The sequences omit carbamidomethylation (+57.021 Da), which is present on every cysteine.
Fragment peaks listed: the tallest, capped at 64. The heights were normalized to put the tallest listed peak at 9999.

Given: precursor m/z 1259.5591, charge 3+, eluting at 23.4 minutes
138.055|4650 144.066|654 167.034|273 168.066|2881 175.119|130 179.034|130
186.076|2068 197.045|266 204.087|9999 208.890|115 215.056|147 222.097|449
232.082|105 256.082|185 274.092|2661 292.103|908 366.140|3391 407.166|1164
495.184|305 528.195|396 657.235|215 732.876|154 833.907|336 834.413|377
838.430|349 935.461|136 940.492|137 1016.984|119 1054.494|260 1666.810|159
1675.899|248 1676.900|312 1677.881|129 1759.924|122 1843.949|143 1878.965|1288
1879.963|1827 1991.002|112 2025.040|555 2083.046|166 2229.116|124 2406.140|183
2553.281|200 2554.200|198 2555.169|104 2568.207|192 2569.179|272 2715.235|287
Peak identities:
  138.055 HexNAc fragment
  144.066 HexNAc fragment
  168.066 HexNAc-2H2O
  175.119 y1
  186.076 HexNAc-H2O
  204.087 HexNAc
  274.092 NeuAc-H2O
  292.103 NeuAc
  366.140 HexHexNAc
  528.195 Hex2HexNAc
  657.235 HexHexNAcNeuAc
  838.430 y6
  1054.494 y8
  1675.899 Y0
  1676.900 Y0 13C
  1878.965 Y1
  1879.963 Y1 13C
  2025.040 Y1+Fuc
  2406.140 Y4
  2568.207 Y5
Shortlist:
  VLPVN[Glycan:HexNAc5Hex4Fuc1NeuAc1]VTDYCQLVR: 0.90
Calculated mass: 3775.6378 Da
Mass error: +4.7 ppm
Share of listed intensity explained: 84%
Protein's organism: Homo sapiens
Neutral mass: 3775.655 Da

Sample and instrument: The sample was prepared from Homo sapiens. Conditions of this sample: strain: HEK293T; material: recombinant protein purified from conditioned medium; genotype: wild type; protein: FBN1 N-terminal fragment. Protease: trypsin. Precursors were fragmented using HCD; instrument: Q Exactive.